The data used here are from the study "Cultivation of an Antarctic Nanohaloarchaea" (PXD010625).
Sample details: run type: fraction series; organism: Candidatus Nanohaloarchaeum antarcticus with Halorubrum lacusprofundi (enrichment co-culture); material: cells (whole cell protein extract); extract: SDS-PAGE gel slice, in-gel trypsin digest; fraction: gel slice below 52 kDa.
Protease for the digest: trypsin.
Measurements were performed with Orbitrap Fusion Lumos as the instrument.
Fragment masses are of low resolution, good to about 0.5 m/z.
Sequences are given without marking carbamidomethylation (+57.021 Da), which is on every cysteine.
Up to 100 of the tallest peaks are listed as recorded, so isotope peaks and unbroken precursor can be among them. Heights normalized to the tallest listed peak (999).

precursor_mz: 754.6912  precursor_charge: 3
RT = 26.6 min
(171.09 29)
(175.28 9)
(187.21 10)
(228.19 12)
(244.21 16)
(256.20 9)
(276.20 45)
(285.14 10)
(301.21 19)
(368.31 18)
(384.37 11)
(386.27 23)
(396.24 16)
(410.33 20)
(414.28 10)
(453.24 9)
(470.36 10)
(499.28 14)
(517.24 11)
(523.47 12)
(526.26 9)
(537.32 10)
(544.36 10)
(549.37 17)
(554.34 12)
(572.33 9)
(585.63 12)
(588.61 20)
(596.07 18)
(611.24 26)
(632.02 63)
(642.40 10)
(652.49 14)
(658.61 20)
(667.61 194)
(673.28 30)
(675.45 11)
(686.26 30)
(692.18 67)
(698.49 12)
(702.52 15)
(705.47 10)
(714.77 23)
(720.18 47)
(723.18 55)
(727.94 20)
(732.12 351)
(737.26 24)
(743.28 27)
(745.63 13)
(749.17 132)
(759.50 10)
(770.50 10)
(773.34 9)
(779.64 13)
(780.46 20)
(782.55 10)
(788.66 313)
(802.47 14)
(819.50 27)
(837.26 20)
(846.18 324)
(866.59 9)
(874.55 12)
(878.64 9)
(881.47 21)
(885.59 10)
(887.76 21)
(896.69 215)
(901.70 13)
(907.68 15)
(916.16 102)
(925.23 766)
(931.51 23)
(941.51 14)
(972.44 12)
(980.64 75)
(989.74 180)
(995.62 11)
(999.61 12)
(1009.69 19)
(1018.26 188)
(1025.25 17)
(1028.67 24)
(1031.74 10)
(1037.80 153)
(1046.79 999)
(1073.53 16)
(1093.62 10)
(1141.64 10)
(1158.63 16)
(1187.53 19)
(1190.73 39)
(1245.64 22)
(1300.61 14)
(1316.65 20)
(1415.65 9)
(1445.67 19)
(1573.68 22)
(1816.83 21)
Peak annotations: 276.20 y2, 819.50 y7, 632.02 y11^2+, 667.61 y12^2+, 732.12 y13^2+, 788.66 y14^2+, 846.18 y15^2+, 896.69 y16^2+, 925.23 y17^2+, 989.74 y18^2+, 1018.26 y19^2+, 1046.79 y20^2+, 171.09 b2, 931.51 y8-NH3, 1245.64 y11-NH3, 1316.65 y12-NH3, 916.16 y17-H2O^2+, 980.64 y18-H2O^2+, 1037.80 y20-H2O^2+, 386.27 a5, 749.17 p-H2O^3+
Rank 1: GIGGEGTDIEASNIENRGSETR
ID confidence: 0.99
Other contenders: none found
Modifications: none | Precursor mass error: -0.1 ppm | Explained intensity: 76% | Backbone bonds with an ion: 12 of 21 | Measured neutral mass: 2261.052 Da | Order taken from the database: G1-I2, S12-E15, N16-E20, T21-R22